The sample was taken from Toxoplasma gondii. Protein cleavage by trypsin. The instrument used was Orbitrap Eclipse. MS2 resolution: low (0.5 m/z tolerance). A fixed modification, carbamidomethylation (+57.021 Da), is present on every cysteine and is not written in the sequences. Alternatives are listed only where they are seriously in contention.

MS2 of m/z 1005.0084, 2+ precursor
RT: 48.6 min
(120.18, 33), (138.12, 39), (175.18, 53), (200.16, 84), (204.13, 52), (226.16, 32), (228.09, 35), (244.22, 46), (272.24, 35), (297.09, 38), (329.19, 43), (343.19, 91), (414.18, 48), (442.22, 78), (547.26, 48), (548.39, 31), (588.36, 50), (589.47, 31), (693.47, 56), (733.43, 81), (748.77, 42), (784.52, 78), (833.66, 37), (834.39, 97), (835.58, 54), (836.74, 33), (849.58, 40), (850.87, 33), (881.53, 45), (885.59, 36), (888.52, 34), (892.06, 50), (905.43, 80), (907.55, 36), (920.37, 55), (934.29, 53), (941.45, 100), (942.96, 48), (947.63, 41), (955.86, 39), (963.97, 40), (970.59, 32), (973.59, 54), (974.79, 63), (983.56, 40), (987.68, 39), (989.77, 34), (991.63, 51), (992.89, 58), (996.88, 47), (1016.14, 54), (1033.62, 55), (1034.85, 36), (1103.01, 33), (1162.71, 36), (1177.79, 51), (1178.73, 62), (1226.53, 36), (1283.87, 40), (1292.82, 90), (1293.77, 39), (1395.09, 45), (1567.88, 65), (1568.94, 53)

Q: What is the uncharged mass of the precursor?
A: It is 2008.002 Da, since (m/z − 1.00728) × 2 gives that value.

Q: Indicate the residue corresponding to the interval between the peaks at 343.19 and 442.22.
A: gap=99.03; residue=valine (V); residue mass=99.07

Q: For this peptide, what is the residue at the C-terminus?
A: Residue: lysine (K).

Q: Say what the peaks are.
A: imm F (120.18), y2-H2O (226.16), y2 (244.22), b3 (343.19), b4 (442.22), y7 (693.47), y15^2+ (784.52), y8 (849.58), y9 (920.37), y10 (991.63), y12 (1177.79), y13 (1292.82), y13 iso1 (1293.77), y15 (1567.88), y15 iso1 (1568.94)

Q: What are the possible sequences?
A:
#1 IDNVFQDGEAARPPSPAPK (confident)

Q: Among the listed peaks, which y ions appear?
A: y2, y7, y8, y9, y10, y12, y13 and y15.